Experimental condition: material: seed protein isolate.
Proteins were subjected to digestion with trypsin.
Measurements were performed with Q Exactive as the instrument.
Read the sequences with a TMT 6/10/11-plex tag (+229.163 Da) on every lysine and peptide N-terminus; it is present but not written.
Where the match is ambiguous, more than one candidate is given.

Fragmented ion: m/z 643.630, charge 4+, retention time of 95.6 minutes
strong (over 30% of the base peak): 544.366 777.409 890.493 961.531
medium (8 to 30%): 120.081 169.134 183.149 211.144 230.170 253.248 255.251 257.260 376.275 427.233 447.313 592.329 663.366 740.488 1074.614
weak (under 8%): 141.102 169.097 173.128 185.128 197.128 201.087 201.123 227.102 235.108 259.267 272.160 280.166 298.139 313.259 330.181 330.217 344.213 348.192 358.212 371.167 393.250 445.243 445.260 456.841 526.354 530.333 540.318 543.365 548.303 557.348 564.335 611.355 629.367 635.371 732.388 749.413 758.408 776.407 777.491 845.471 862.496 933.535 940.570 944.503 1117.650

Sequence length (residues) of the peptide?
The peptide has 20 residues.

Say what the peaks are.
* 376.28 = y1
* 447.31 = y2
* 544.37 = y3
* 740.49 = y5
* 940.57 = y7
* 344.21 = b1
* 445.26 = b2
* 592.33 = b3
* 663.37 = b4
* 777.41 = b5
* 890.49 = b6
* 961.53 = b7
* 1074.61 = b8
* 526.35 = y3-H2O
* 635.37 = y10-H2O++
* 944.50 = b7-NH3
* 564.34 = a3
* 749.41 = a5
* 862.50 = a6
* 933.54 = a7
* 141.10 = int(PA-CO)
* 169.10 = int(PA)
* 169.13 = int(PV-CO)
* 173.13 = int(SI-CO)
* 183.15 = int(LP-CO)
* 185.13 = int(LA)
* 197.13 = int(PV)
* 201.09 = int(AE)
* 201.12 = int(SI)
* 211.14 = int(LP)
* 227.10 = int(EP)
* 235.11 = int(FS)
* 272.16 = int(SIA)
* 298.14 = int(AEP)
* 330.18 = int(LFS-H2O)
* 348.19 = int(LFS)
* 358.21 = int(PLF)
* 445.24 = int(PLFS)
* 629.37 = int(PLFSIA)
* 120.08 = Imm-F
* 230.17 = tag ion

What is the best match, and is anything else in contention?
#1 NTFANLALPLFSIAEPVPAK [0.99]

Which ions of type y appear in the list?
y1, y2, y3, y5 and y7.

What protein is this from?
E1 ubiquitin-activating enzyme (KIW84_021777, A0A9D4YDA1, Pisum sativum), residues 984 to 1003.